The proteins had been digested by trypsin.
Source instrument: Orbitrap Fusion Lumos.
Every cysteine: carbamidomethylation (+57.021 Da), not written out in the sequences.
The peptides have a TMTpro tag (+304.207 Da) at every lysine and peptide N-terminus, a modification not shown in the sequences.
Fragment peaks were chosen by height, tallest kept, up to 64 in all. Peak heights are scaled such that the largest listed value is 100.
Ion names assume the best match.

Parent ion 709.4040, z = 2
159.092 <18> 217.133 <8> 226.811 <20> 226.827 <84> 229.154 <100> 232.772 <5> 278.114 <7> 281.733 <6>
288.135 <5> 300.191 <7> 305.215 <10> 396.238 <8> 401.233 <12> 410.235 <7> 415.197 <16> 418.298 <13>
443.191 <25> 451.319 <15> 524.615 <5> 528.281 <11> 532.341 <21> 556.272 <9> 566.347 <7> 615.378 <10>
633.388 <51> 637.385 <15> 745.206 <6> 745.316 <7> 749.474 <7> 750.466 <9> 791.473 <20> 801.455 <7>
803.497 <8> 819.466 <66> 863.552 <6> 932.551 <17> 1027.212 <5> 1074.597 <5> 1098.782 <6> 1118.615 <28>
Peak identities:
| m/z | ion |
|---|---|
| 229.154 | y2 |
| 300.191 | y3 |
| 418.298 | b1 |
| 532.341 | b2 |
| 633.388 | b3 |
| 819.466 | b4 |
| 932.551 | b5 |
| 1118.615 | b7 |
| 615.378 | b3-18 |
| 801.455 | b4-18 |
| 791.473 | a4 |
| 288.135 | TW internal |
| 159.092 | imm(W) |
| 305.215 | intact tag |
Assignment: LNTWIADAPI (near certain)
PTMs: only the fixed ones
Formula: C60[13C]7H105N13[15N]2O18
Theoretical neutral mass: 1416.7938 Da
Precursor error: -0.2 ppm
Share of listed intensity explained: 54%
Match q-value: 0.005
Observed mass: 1416.793 Da
Peptide ends: one end was not made by the enzyme
Order not fixed by the main ion series: A6-D7, P9-I10